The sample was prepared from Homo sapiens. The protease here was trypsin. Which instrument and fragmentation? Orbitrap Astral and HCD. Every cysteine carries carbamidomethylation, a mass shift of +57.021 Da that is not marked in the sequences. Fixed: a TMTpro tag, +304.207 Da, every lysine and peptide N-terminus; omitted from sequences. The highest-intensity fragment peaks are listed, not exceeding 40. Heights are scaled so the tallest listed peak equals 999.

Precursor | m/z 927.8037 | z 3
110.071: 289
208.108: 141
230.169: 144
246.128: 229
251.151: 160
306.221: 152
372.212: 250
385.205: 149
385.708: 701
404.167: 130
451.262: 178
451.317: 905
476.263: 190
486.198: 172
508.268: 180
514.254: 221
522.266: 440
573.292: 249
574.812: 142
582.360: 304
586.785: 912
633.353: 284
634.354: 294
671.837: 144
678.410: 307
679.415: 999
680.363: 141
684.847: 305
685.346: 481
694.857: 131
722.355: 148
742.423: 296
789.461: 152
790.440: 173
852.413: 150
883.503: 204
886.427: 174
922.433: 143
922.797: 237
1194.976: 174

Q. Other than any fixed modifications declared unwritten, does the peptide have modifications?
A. Negative.

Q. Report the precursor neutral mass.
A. By the relation M = (m/z − 1.00728) × 3, M is 2780.389 Da.

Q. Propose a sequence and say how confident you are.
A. VNDHICEITWECLQPMK (near certain, 99%)

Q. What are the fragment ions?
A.
- 679.415: y3
- 586.785: b7(2+)
- 451.317: y1
- 385.708: b4(2+)
- 685.346: b9-NH3(2+)
- 522.266: b6(2+)
- 684.847: b9-H2O(2+)
- 582.360: y2
- 110.071: imm. H
- 633.353: b3
- 883.503: b5
- 790.440: y4-NH3
- 251.151: internal HI
- 789.461: y4-H2O
- 922.433: b12-H2O(2+)

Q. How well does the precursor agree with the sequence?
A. Since the calculated m/z is 927.8054, the error works out to -1.9 ppm.